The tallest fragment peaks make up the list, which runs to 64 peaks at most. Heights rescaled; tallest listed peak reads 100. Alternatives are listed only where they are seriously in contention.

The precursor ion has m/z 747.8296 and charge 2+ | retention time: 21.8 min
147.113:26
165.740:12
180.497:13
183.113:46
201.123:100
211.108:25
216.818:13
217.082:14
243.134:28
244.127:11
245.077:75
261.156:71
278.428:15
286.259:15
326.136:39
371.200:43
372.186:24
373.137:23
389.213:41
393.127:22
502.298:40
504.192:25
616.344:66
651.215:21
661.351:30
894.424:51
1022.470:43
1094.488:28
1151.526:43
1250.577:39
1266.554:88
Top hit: EVDEQM(ox)MNIQNK
Confidence in the match: tentative, 55%
Other possibilities: EVDEQMM(ox)NIQNK (tentative, 45%)
Fragment matches, taking the likeliest candidate:
147.113 y1 +K
261.156 y2 +N
389.213 y3 +Q
502.298 y4 +I
616.344 y5 +N
894.424 y7 +M(ox)M
1022.470 y8 +Q
1151.526 y9 +E
1266.554 y10 +D
244.127 y2-NH3
372.186 y3-NH3
211.108 b2-H2O
326.136 b3-H2O
201.123 a2
217.082 int(DE-CO)
245.077 int(DE)
373.137 int(DEQ)
393.127 int(M(ox)MN)

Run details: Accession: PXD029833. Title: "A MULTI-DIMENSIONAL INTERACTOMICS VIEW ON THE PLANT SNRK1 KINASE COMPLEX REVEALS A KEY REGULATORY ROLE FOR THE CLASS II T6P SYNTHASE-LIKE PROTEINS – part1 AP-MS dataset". The analysed material came from Arabidopsis thaliana. The protein sample was treated with trypsin for digestion.